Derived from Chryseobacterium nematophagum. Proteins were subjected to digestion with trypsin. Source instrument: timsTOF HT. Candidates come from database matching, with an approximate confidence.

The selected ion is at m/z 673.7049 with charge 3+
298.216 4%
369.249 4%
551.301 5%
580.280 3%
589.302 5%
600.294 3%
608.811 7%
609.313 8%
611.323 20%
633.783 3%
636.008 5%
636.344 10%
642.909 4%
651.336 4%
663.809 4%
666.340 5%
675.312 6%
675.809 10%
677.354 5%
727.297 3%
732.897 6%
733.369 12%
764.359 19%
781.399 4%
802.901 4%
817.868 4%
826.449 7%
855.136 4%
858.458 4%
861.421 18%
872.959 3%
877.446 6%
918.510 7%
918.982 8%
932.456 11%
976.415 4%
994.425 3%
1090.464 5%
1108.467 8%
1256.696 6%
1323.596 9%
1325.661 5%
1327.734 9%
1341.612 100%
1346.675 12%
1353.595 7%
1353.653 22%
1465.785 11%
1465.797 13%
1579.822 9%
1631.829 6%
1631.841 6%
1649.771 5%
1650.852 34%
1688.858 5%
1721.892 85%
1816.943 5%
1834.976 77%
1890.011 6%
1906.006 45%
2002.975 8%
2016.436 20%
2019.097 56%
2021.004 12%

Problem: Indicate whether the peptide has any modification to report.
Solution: No, nothing to report.

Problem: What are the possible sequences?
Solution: IAIAADHAGYEYKEIVKK
Estimated probability: 99%

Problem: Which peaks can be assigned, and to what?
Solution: 298.216: b3 | 369.249: b4 | 636.008: y17+++ | 636.344: y17+++ 13C | 732.897: y12++ | 781.399: y13-H2O++ | 872.959: b16++ | 1256.696: y10 | 1327.734: y11 | 1579.822: y13 | 1650.852: y14 | 1721.892: y15 | 1816.943: y16-H2O | 1834.976: y16 | 1906.006: y17 | 2019.097: prec